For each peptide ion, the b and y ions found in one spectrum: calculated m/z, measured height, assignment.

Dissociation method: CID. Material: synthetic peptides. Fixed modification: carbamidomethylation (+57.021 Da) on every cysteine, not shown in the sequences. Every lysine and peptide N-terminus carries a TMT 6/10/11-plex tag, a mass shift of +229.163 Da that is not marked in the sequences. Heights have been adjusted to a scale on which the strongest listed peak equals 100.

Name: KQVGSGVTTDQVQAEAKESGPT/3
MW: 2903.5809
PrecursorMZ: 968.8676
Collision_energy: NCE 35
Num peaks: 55
358.247 2 b2++
407.781 3 b3++
436.292 2 b4++
479.808 5 b5++
490.214 1 y5
508.319 10 b6++
524.280 1 y8++
557.853 13 b7++
559.798 4 y9++
587.428 6 b1
608.377 8 b8++
623.827 2 y10++
658.901 12 b9++
673.362 3 y11++
715.487 7 b2
716.414 81 b10++
737.391 1 y12++
780.443 64 b11++
794.904 2 y13++
814.555 8 b3
829.978 100 b12++
845.428 5 y14++
847.472 26 y6
871.577 21 b4
894.007 93 b13++
895.952 3 y15++
918.509 39 y7
929.525 64 b14++
945.486 3 y16++
958.609 3 b5
973.997 2 y17++
994.047 48 b15++
1015.630 4 b6
1017.513 3 y18++
1029.565 35 b16++
1047.552 31 y8
1095.558 1 y20++
1114.698 13 b7
1118.589 41 y9
1208.194 31 b17++
1215.746 7 b8
1246.648 33 y10
1272.715 18 b18++
1316.231 5 b19++
1316.794 14 b9
1344.742 31 b20++
1345.716 25 y11
1431.821 8 b10
1473.775 13 y12
1559.879 4 b11
1588.802 3 y13
1658.948 6 b12
1689.849 2 y14
1787.006 2 b13
1790.897 1 y15

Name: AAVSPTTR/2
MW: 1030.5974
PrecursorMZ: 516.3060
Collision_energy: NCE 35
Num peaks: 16
175.119 53 y1
276.167 10 y2
301.207 49 b1
330.687 4 y6++
366.206 6 y7++
372.244 49 b2
377.214 29 y3
471.313 88 b3
474.267 37 y4
558.345 100 b4
561.299 35 y5
655.398 6 b5
660.367 33 y6
731.405 73 y7
756.445 47 b6
857.493 45 b7

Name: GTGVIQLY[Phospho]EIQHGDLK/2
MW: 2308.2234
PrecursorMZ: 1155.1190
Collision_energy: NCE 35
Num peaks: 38
376.276 20 y1
388.239 5 b2
445.261 13 b3
489.360 100 y2
544.329 41 b4
604.387 8 y3
657.413 39 b5
661.408 34 y4
762.887 1 y10++
785.472 39 b6
798.467 50 y5
824.919 1 b12++
826.916 3 y11++
853.429 2 b13++
883.458 5 y12++
898.556 29 b7
910.943 13 b14++
926.526 21 y6
932.992 4 y13++
961.503 10 y14++
967.485 43 b15++
1012.027 12 y15++
1039.610 28 y7
1141.586 8 b8
1168.652 18 y8
1270.628 21 b9
1383.712 25 b10
1411.682 19 y9
1511.771 27 b11
1524.766 23 y10
1648.830 22 b12
1652.825 5 y11
1705.851 8 b13
1765.909 16 y12
1820.878 66 b14
1864.977 2 y13
1921.999 4 y14
1933.962 23 b15

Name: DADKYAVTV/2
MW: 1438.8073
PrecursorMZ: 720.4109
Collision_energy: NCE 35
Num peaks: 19
318.202 3 y3
345.197 9 b1
389.239 3 y4
416.234 9 b2
444.763 6 b4++
512.797 9 y7++
526.295 22 b5++
531.261 40 b3
548.316 6 y8++
561.813 100 b6++
611.348 93 b7++
661.871 51 b8++
888.519 1 b4
909.561 31 y6
1024.588 2 y7
1051.582 1 b5
1095.625 7 y8
1122.620 3 b6
1221.688 3 b7

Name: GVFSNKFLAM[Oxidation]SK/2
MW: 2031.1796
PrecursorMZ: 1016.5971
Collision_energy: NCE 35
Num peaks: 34
287.192 3 b1
376.276 36 y1
386.260 28 b2
463.308 57 y2
471.270 6 y6++
533.328 29 b3
546.334 79 b6++
610.343 19 y3
619.869 12 b7++
620.361 23 b4
649.899 9 y7++
676.411 19 b8++
681.380 48 y4
706.920 16 y8++
711.929 28 b9++
734.403 25 b5
750.436 16 y9++
785.447 7 b10++
794.464 23 y5
823.971 35 y10++
828.963 27 b11++
873.505 13 y11++
941.533 50 y6
1091.661 64 b6
1238.730 65 b7
1298.791 17 y7
1351.814 100 b8
1412.834 10 y8
1422.851 86 b9
1499.866 18 y9
1569.886 13 b10
1646.934 12 y10
1656.918 17 b11
1746.002 2 y11

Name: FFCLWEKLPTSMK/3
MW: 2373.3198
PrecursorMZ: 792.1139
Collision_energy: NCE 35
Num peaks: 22
376.276 11 y1
377.239 7 b1
507.316 6 y2
524.307 5 b2
594.348 11 y3
631.899 21 y7++
684.338 8 b3
695.396 7 y4
696.420 9 y8++
735.404 100 b7++
797.422 5 b4
840.473 2 b9++
846.002 4 y10++
890.997 6 b10++
905.533 11 y6
926.017 7 y11++
934.513 4 b11++
983.501 6 b5
999.551 19 y12++
1112.544 13 b6
1262.791 1 y7
1582.886 2 b8